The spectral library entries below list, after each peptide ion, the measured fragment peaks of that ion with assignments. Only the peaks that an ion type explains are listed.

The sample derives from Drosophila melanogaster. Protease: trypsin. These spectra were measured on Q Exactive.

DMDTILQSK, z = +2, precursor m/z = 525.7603
74.06 9 T immonium
84.04 21 Q-17 immonium
84.08 41 K-17 immonium
86.10 100 L/I immonium
88.04 15 a1
101.07 16 Q immonium
104.05 25 M immonium
129.10 65 y1-18
130.09 22 y1-17
147.11 27 y1
219.08 79 a2
234.14 18 y2
247.07 18 b2
312.16 18 int DTI-18
330.17 13 int DTI
345.18 12 y3-17
362.20 15 y3
475.29 31 y4
689.42 12 y6
804.45 32 y7
Chance of being right: 99%

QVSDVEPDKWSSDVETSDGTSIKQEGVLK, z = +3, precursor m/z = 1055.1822
228.13 25 b2
229.12 9 int VE
260.20 27 y2
341.18 12 int PDK
413.17 28 b4-17
416.29 24 y4
430.19 12 b4
512.23 20 b5-17
529.26 12 b5
580.34 33 y11^2
640.30 28 b6-18
658.30 12 b6
673.39 12 y6
731.88 16 y14^2
801.48 31 y7
914.57 12 y8
1001.59 26 y9
1049.17 26 precursor-18^3
1049.51 100 precursor-17^3
1083.53 27 y20^2
1147.57 11 y21^2
1159.68 41 y11
1245.11 11 y23-17^2
1253.62 58 y23^2
1274.70 21 y12
1318.14 17 y24^2
1361.72 37 y13
1456.63 11 b13-17
1462.78 40 y14
1468.72 34 y27^2
1591.81 31 y15
Chance of being right: 99%

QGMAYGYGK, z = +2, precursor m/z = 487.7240
84.04 22 Q-17 immonium
84.08 64 K-17 immonium
101.07 21 a1
101.11 8 K immonium
104.05 53 M immonium
129.10 91 y1-18
130.09 24 y1-17
136.08 57 Y immonium
147.11 45 y1
168.08 18 b2-18
169.06 8 b2-17
186.09 13 b2
186.12 19 y2-18
204.13 71 y2
299.12 8 b3-18
300.10 79 b3-17
367.20 23 y3
370.15 14 b4-18
371.14 23 b4-17
424.22 85 y4
478.72 100 precursor-18^2
533.22 7 b5-18
587.28 53 y5
590.24 25 b6-18
658.32 38 y6
789.36 9 y7
Chance of being right: 99%

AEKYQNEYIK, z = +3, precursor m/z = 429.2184
102.06 26 E immonium
129.10 100 y1-18
130.09 38 y1-17
136.08 42 Y immonium
147.11 50 y1
173.09 32 a2
201.09 12 b2
260.20 14 y2
423.26 13 y3
543.28 12 y8^2
666.35 17 y5
794.40 14 y6
957.47 28 y7
Chance of being right: 99%

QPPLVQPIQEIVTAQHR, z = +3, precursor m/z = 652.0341
175.12 49 y1
183.15 96 int PL-28
208.11 20 b2-18
209.09 40 b2-17
211.14 38 int PL
306.14 29 b3-17
310.21 22 int PLV
339.20 22 int QPI
419.23 29 b4-17
438.27 33 int PLVQ
468.25 22 int PIQE
511.27 26 y4
517.31 22 b5-18
612.32 87 y5
645.37 58 b6-18
701.38 43 y12-18^2
711.39 100 y6
824.48 39 y7
953.52 62 y8
1081.58 63 y9
1112.62 20 b10-18
1113.61 22 b10-17
1291.72 52 y11
Chance of being right: 99%

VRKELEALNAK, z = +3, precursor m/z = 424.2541
102.06 24 E immonium
120.08 23 b2-17^2
129.10 100 y1-18
130.09 46 y1-17
147.11 52 y1
218.15 30 y2
228.13 14 int LN
239.15 24 b2-17
248.16 24 b4-18^2
256.18 13 b2
257.16 16 b4^2
299.17 22 int ALN
313.70 21 b5^2
315.17 20 y3-17
332.19 41 y3
384.27 24 b3
413.74 25 b7^2
418.25 25 precursor-18^3
445.28 45 y4
470.29 15 b8^2
485.32 13 a4
495.31 14 b4-18
513.31 50 b4
516.31 88 y5
626.40 15 b5
627.34 15 y6-18
645.36 48 y6
755.44 14 b6
826.47 18 b7
Chance of being right: 99%